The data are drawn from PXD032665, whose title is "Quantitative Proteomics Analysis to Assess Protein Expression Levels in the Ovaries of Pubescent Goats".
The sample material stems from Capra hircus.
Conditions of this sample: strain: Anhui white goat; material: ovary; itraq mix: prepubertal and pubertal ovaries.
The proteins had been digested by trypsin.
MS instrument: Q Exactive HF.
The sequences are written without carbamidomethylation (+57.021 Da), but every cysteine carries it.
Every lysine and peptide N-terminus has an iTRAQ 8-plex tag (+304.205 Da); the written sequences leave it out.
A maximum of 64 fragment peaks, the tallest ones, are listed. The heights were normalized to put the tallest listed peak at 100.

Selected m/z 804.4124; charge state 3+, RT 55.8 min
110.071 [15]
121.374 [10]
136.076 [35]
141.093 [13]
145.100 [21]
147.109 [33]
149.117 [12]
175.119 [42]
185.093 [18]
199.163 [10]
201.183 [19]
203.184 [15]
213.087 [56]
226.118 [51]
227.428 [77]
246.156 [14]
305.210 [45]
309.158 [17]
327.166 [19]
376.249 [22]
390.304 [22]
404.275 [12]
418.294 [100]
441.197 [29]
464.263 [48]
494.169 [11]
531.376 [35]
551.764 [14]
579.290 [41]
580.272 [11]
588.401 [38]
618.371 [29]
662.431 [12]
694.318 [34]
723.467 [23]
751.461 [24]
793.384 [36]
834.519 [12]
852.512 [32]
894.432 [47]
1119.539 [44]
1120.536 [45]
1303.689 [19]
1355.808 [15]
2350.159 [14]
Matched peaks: imm. Y (136.076), y1 (175.119), int(PD-CO) (185.093), int(PD) (213.087), int(PQ) (226.118), y2 (246.156), tag ion (305.210), int(PQT-H2O) (309.158), int(PQT) (327.166), a1 (390.304), b1 (418.294), int(PDLD) (441.197), y4 (464.263), b2 (531.376), y10-NH3++ (551.764), y5 (579.290), b3 (588.401), y6 (694.318), a4 (723.467), b4 (751.461), y7 (793.384), b5 (852.512), y8 (894.432), y10 (1119.539), y10 M+1 (1120.536)
Likeliest peptide: IIGYTPDLDPQTVDDAFAR
Chance of being right: 99%
Competing matches: none
Formula: C101[13C]7H167N26[15N]O35
Share of listed intensity explained: 70%
Bond coverage: 13 of 18
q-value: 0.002